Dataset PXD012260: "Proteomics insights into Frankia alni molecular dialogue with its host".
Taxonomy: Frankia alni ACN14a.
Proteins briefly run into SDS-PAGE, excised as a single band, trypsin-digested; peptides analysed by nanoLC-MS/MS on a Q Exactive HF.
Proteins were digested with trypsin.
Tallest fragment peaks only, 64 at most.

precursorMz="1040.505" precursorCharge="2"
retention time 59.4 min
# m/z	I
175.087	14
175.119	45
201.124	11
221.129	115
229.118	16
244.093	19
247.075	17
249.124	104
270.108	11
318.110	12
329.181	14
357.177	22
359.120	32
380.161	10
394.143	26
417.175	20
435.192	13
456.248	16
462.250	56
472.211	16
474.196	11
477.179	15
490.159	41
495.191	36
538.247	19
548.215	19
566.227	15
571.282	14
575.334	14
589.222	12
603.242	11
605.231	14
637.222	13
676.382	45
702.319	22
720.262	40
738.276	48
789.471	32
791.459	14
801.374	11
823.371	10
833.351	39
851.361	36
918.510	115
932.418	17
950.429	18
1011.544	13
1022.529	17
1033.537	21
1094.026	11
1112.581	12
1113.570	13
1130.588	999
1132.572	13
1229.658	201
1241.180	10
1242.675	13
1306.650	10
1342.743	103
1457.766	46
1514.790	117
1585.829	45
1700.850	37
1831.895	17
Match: TFMDAGDLVPDEITIGMVR
Probability: 99%
Calculated monoisotopic mass: 2079.0017 Da; Cleavages seen: 15 of 18; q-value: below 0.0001; Protein match: Adenylate kinase (adk, Q0RRQ0); Location: 51-69; Taxon: Frankia alni
Ion assignments: 1130.59 y10, 1229.66 y11, 1514.79 y14, 221.13 a2, 918.51 y8, 249.12 b2, 1342.74 y12, 462.25 y4, 738.28 b7, 1457.77 y13, 676.38 y6, 1585.83 y15, 175.12 y1, 720.26 b7-H2O, 833.35 b8-H2O, 1700.85 y16, 495.19 b4, 851.36 b8, 789.47 y7, 359.12 int. DAGD, 394.14 int. FMD, 357.18 int. AGDL, 1033.54 y9, 548.22 b5-H2O, 244.09 int. DAG, 950.43 b9, 1831.90 y17, 932.42 b9-H2O, 247.08 int. MD, 229.12 int. DL, 477.18 b4-H2O, 566.23 b5, 575.33 y5, 1113.57 y10-NH3, 318.11 int. MDA, 1112.58 y10-H2O, 201.12 int. DL-CO, 823.37 a8, 380.16 b3